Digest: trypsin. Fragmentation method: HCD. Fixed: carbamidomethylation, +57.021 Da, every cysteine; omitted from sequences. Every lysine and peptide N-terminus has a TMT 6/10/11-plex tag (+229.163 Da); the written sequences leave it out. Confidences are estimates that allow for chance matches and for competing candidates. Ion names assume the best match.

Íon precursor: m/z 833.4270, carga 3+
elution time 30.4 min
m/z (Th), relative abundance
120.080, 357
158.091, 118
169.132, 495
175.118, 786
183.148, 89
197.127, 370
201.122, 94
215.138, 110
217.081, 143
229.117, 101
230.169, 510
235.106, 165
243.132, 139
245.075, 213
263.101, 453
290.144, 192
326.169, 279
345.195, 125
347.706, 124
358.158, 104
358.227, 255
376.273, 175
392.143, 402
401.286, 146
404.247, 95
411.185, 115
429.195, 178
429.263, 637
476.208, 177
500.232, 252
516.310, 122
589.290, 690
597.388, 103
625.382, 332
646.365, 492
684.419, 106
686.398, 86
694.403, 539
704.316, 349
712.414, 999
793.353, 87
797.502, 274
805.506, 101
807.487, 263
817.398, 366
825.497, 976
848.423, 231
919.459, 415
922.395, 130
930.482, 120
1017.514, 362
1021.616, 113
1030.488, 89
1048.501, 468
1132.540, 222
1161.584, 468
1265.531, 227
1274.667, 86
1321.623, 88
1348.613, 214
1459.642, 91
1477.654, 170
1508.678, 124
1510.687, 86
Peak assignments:
y1-NH3 158.091
int(PV-CO) 169.132
y1 175.118
int(PV) 197.127
int(SL) 201.122
int(ES) 217.081
int(VE) 229.117
intact tag 230.169
int(ED) 245.075
y2 290.144
int(PVE) 326.169
b1 358.227
b2 429.263
y4 476.208
y5 589.290
a4 597.388
b4 625.382
a5 684.419
b5-H2O 694.403
y6 704.316
b5 712.414
a6 797.502
b6-H2O 807.487
y7 817.398
b6 825.497
y8 930.482
y9 1017.514
b8 1021.616
y10 1132.540
y12 1348.613
y13-H2O 1459.642
y13 1477.654
Sequences that fit:
1) QAPVSLPVESEDSLIDLGEDR (near certain)
Mods: only the fixed ones; Monoisotopic mass: 2497.2751 Da; Mass error: -6.4 ppm; Matched intensity: 63%; Bonds covered: 16 of 20; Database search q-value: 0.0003; Precursor neutral mass: 2497.259 Da; Order taken from the database: P3-V4, P7-V8, S10-E11, G18-E19